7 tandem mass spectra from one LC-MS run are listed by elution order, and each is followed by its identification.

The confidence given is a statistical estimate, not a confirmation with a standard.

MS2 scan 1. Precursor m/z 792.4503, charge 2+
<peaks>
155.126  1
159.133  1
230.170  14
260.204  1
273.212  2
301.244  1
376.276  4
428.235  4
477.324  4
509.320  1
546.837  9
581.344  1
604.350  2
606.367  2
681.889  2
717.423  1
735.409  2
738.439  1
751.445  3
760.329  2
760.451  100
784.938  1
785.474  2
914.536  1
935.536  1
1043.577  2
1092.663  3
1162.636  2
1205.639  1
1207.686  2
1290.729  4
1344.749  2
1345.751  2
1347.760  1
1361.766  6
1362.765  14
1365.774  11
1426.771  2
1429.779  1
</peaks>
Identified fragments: y1 at 376.276, y2 at 477.324, y3 at 606.367, y4 at 735.409, y5 at 1092.663, y5(2+) at 546.837, y6 at 1207.686, y6(2+) at 604.350, b2-CH4SO at 428.235, b4-CH4SO at 914.536, b5-CH4SO at 1043.577, parent-CH4SO(2+) at 760.451, intact tag at 230.170
Sequence: (+229.16)-M(+15.99)DK(+229.16)EETK(+229.16)
Assignment confidence: 0.90
PTMs: a TMT 6/10/11-plex tag on the N-terminus, oxidation on M1, a TMT 6/10/11-plex tag on K3 and a TMT 6/10/11-plex tag on K7
Cleavages seen: 6 of 6
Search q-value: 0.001
Measured neutral mass: 1582.886 Da
Order taken from the database: none

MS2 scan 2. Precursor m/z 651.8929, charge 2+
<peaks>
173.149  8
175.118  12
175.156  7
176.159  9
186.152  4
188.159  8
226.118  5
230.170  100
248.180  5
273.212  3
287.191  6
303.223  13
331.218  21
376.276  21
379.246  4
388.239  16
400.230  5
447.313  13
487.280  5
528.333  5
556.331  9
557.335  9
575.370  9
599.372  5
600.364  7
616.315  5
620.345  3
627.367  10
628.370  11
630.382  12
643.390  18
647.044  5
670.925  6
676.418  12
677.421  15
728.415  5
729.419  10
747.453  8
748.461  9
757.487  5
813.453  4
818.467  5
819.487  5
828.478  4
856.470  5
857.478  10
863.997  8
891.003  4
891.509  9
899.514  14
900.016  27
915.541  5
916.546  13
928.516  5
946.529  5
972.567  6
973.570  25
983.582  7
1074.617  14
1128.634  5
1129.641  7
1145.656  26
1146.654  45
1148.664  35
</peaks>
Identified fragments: y1 at 376.276, y2 at 447.313, y3 at 575.370, y4 at 676.418, y5 at 747.453, y7 at 915.541, y8 at 972.567, b1 at 331.218, b2 at 388.239, b4 at 556.331, b5 at 627.367, b6 at 728.415, b7 at 856.470, a1 at 303.223, a4 at 528.333, a5 at 599.372, a7 at 828.478, GPA internal at 226.118, intact tag at 230.170
Sequence: (+229.16)-TGPAATQAK(+229.16)
Assignment confidence: 0.99
PTMs: a TMT 6/10/11-plex tag on the N-terminus and a TMT 6/10/11-plex tag on K9
Cleavages seen: 7 of 8
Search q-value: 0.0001
Protein match: Treacle protein (Tcof1, O08784)
Location: 328-336
Species: Mus musculus
Measured neutral mass: 1301.771 Da
Order taken from the database: P3-A4

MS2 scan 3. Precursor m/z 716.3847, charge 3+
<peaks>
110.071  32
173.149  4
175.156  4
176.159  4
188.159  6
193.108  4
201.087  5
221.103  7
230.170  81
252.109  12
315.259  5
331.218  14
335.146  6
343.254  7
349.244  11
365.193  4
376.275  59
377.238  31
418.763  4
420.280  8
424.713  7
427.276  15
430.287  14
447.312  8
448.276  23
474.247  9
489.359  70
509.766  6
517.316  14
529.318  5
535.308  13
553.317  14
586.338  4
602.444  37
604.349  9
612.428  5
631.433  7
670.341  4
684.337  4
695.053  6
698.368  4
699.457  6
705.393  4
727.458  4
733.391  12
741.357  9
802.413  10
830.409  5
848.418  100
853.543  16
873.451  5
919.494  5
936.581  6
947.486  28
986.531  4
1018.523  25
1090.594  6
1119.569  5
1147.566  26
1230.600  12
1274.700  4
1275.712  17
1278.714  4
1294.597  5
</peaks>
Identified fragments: y1 at 376.275, y2 at 489.359, y3 at 602.444, y5 at 853.543, y5(2+) at 427.276, b1 at 331.218, b2 at 430.287, b3 at 517.316, b4 at 604.349, b5 at 733.391, b6 at 848.418, b7 at 947.486, b8 at 1018.523, b9 at 1147.566, b10 at 1294.597, y4-NH3 at 699.457, y5-NH3(2+) at 418.763, y6-CH4SO at 936.581, b4-H2O at 586.338, b6-H2O at 830.409, b10-CH4SO at 1230.600, a5 at 705.393, a7 at 919.494, a9 at 1119.569, parent-CH4SO(3+) at 695.053, AE internal at 201.087, HN internal at 252.109, HNI internal at 365.193, imm H at 110.071, intact tag at 230.170
Sequence: (+229.16)-TVSSEDVAEM(+15.99)HNILK(+229.16)
Assignment confidence: 0.99
PTMs: a TMT 6/10/11-plex tag on the N-terminus, oxidation on M10 and a TMT 6/10/11-plex tag on K15
Cleavages seen: 13 of 14
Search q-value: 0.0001
Measured neutral mass: 2146.132 Da
Order taken from the database: H11-N12

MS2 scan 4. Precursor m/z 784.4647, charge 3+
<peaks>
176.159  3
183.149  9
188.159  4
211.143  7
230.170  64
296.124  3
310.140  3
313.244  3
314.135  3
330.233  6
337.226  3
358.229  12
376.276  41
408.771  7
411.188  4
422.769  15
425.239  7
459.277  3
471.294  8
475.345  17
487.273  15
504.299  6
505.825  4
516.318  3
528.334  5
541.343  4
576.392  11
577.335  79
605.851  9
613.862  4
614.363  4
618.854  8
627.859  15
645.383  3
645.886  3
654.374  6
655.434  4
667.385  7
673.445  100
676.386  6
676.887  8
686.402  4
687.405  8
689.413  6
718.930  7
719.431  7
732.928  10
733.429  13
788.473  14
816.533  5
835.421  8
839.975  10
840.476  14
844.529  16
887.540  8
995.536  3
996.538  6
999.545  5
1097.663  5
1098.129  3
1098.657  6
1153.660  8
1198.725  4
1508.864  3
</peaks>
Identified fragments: y1 at 376.276, y2 at 475.345, y3 at 576.392, y4 at 673.445, y4(2+) at 337.226, y5 at 788.473, y6 at 887.540, y9 at 1198.725, b1 at 358.229, b2 at 487.273, b3 at 844.529, b3(2+) at 422.769, b4(2+) at 471.294, b6 at 1153.660, b6(2+) at 577.335, b7(2+) at 627.859, b8(2+) at 676.386, b9(2+) at 732.928, b11(2+) at 839.975, y4-H2O at 655.434, b7-H2O(2+) at 618.854, b8-H2O(2+) at 667.385, a1 at 330.233, a2 at 459.277, a3 at 816.533, PI-CO internal at 183.149, PI internal at 211.143, PDT-H2O internal at 296.124, PPD internal at 310.140, PDT internal at 314.135, PPDT internal at 411.188, PIVD internal at 425.239, intact tag at 230.170, b8(2+) iso1 at 676.887, b9(2+) iso1 at 733.429, b11(2+) iso1 at 840.476
Sequence: (+229.16)-QEK(+229.16)PPDTPIVDPTVK(+229.16)
Assignment confidence: 0.99
PTMs: a TMT 6/10/11-plex tag on the N-terminus, a TMT 6/10/11-plex tag on K3 and a TMT 6/10/11-plex tag on K15
Cleavages seen: 13 of 14
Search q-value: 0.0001
Measured neutral mass: 2350.372 Da
Order taken from the database: P5-D6

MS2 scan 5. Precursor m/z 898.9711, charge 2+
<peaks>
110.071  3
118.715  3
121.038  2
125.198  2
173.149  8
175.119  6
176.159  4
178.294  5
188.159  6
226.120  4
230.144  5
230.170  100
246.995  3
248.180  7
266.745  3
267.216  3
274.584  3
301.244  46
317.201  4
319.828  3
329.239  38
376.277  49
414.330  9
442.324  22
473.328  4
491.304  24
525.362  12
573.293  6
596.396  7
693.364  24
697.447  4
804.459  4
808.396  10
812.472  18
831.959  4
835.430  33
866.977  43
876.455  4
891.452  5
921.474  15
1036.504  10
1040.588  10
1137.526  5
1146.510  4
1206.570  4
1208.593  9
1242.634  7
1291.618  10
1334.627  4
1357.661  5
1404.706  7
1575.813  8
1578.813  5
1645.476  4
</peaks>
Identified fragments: y1 at 376.277, y2 at 491.304, y4 at 693.364, y5 at 808.396, y6 at 921.474, y7 at 1036.504, y9 at 1208.593, b1 at 329.239, b2 at 442.324, y10-CH4SO at 1291.618, y11-CH4SO at 1404.706, b3-CH4SO at 525.362, b4-CH4SO at 596.396, b5-CH4SO at 697.447, b6-CH4SO at 812.472, b8-CH4SO at 1040.588, a1 at 301.244, a2 at 414.330, parent-CH4SO(2+) at 866.977, intact tag at 230.170
Sequence: (+229.16)-VLM(+15.99)ATDLDSDDK(+229.16)
Assignment confidence: 0.99
PTMs: a TMT 6/10/11-plex tag on the N-terminus, oxidation on M3 and a TMT 6/10/11-plex tag on K12
Cleavages seen: 9 of 11
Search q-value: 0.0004
Protein match: FRAS1-related extracellular matrix protein 2 (Frem2, Q6NVD0)
Location: 1315-1326
Species: Mus musculus
Measured neutral mass: 1795.928 Da
Order taken from the database: A4-T5, S9-D10

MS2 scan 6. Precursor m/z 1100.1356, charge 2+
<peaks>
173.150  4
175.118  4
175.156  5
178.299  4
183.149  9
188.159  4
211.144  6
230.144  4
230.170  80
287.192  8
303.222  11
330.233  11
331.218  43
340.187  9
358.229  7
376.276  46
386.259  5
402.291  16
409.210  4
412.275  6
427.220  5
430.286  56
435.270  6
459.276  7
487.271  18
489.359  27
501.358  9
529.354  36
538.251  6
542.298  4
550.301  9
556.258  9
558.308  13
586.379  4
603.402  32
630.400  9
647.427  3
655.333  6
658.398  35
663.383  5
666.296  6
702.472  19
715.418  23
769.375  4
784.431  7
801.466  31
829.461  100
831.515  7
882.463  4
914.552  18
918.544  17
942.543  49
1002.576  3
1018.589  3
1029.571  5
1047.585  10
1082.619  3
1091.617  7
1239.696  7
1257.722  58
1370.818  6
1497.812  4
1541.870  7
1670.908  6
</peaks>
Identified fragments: y1 at 376.276, y2 at 489.359, y3 at 603.402, y4 at 702.472, y5 at 831.515, y6 at 918.544, y7 at 1047.585, y9 at 1257.722, y10 at 1370.818, y12 at 1541.870, y13 at 1670.908, b1 at 331.218, b2 at 430.286, b3 at 529.354, b4 at 658.398, b5 at 715.418, b6 at 829.461, b7 at 942.543, b12 at 1497.812, y3-NH3 at 586.379, y7-H2O at 1029.571, b2-H2O at 412.275, a1 at 303.222, a2 at 402.291, a3 at 501.358, a4 at 630.400, a6 at 801.466, a7 at 914.552, parent-NH3(2+) at 1091.617, IP-CO internal at 183.149, IP internal at 211.144, PIE internal at 340.187, PIES internal at 427.220, PIESE internal at 556.258, PIESEV internal at 655.333, intact tag at 230.170
Sequence: (+229.16)-TVVEGNIPIESEVNLK(+229.16)
Assignment confidence: 0.99
PTMs: a TMT 6/10/11-plex tag on the N-terminus and a TMT 6/10/11-plex tag on K16
Cleavages seen: 14 of 15
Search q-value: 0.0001
Protein match: Lymphocyte-specific helicase (Hells, Q60848)
Location: 527-542
Species: Mus musculus
Measured neutral mass: 2198.257 Da
Order taken from the database: P8-I9

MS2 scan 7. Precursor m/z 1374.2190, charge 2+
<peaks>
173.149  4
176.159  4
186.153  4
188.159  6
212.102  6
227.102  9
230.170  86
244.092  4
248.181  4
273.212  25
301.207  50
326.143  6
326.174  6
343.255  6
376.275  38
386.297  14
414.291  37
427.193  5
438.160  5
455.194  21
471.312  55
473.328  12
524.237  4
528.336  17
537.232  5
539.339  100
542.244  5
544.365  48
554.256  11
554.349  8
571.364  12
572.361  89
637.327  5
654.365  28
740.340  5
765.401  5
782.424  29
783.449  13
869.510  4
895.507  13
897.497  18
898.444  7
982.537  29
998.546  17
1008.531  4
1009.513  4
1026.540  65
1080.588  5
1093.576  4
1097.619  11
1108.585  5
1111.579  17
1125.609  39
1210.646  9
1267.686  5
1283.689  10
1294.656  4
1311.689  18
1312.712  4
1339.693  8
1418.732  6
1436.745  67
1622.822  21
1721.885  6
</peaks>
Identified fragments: y1 at 376.275, y2 at 539.339, y3 at 654.365, y4 at 782.424, y5 at 895.507, y6 at 982.537, y7 at 1111.579, y8 at 1210.646, y9 at 1339.693, y10 at 1436.745, y11 at 1622.822, y12 at 1721.885, b1 at 301.207, b2 at 414.291, b3 at 471.312, b4 at 572.361, b6 at 783.449, b7 at 897.497, b8 at 1026.540, b9 at 1125.609, b10 at 1311.689, y4-NH3 at 765.401, y7-H2O at 1093.576, y10-H2O at 1418.732, b4-H2O at 554.349, b8-H2O at 1008.531, b8-NH3 at 1009.513, b9-NH3 at 1108.585, b10-NH3 at 1294.656, a1 at 273.212, a2 at 386.297, a4 at 544.365, a8 at 998.546, a9 at 1097.619, a10 at 1283.689, PN internal at 212.102, PE internal at 227.102, NE internal at 244.092, PNN internal at 326.143, TPNN internal at 427.193, PEVES internal at 542.244, PNNEV internal at 554.256, PNNEVW internal at 740.340, intact tag at 230.170
Sequence: (+229.16)-ALGTPNNEVWPEVESLQDYK(+229.16)
Assignment confidence: 0.99
PTMs: a TMT 6/10/11-plex tag on the N-terminus and a TMT 6/10/11-plex tag on K20
Cleavages seen: 18 of 19
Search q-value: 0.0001
Measured neutral mass: 2746.423 Da
Order taken from the database: P5-N6

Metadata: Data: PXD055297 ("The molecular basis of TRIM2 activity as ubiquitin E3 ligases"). Organisms in this study: Homo sapiens and Mus musculus. Recorded for this sample: method: TMT isobaric labelling, high pH reversed-phase fractionation, nanoLC-MS/MS DDA; fraction: fraction 11. The peptides come from proteins digested with trypsin. Acquired with HCD fragmentation.